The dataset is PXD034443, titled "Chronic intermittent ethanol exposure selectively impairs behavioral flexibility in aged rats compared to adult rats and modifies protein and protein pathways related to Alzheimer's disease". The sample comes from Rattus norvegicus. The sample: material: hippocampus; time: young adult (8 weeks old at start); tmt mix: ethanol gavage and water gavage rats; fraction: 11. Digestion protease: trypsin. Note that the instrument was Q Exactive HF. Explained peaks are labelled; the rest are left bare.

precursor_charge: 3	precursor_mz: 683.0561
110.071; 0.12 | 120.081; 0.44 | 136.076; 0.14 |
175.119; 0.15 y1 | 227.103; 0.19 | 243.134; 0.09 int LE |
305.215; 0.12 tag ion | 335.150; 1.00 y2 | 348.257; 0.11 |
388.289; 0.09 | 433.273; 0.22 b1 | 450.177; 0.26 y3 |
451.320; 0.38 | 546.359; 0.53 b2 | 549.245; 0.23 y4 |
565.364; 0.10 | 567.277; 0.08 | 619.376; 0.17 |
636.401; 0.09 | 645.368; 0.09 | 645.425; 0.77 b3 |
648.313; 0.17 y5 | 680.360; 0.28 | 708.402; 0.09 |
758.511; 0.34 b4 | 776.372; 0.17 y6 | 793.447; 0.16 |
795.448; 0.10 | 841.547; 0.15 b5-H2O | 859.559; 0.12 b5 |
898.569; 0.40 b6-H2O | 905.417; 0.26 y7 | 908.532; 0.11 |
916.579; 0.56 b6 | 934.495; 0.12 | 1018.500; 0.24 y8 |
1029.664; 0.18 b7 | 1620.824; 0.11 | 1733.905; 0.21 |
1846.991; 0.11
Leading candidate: (+304.21)-QIVLTGILEQVVN(+0.98)C(+57.02)R
Confidence: secure
Modified residues: a TMTpro tag on the N-terminus, deamidation on N13 and carbamidomethylation on C14
Chemical formula: C83[13C]7H156N22[15N]2O27S
Precursor error: -0.2 ppm
Matched intensity: 64%
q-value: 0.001
Taxon: Rattus norvegicus
Neutral mass: 2046.146 Da
Order taken from the database: none